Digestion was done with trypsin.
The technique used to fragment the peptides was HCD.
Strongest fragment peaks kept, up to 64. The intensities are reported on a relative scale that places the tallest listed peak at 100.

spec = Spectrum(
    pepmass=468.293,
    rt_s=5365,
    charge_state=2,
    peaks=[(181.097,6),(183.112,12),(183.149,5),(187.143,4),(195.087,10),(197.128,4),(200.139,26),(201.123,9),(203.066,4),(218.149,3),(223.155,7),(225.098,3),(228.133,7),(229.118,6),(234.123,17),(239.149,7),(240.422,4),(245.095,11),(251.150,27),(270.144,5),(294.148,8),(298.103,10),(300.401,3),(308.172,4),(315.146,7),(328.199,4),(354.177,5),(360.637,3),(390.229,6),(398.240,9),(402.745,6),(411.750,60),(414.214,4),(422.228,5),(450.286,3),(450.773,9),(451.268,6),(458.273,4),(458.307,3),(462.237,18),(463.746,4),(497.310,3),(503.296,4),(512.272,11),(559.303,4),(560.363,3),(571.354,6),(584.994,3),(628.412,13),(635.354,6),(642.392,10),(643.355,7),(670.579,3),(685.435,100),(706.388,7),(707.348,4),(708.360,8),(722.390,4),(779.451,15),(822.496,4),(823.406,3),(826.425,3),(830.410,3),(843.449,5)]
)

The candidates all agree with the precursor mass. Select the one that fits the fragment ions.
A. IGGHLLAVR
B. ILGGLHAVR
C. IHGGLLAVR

Answer C: IHGGLLAVR. Matching the b and y ions to the spectrum gives 4 for A, 2 for B and 7 for C.

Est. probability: 0.99
Ion assignments: a2 (223.155); internal GGL (228.133); b2 (251.150); b3 (308.172); y3-NH3 (328.199); y8^2+ (411.750); y4 (458.307); y6 (628.412); y7 (685.435); y8 (822.496)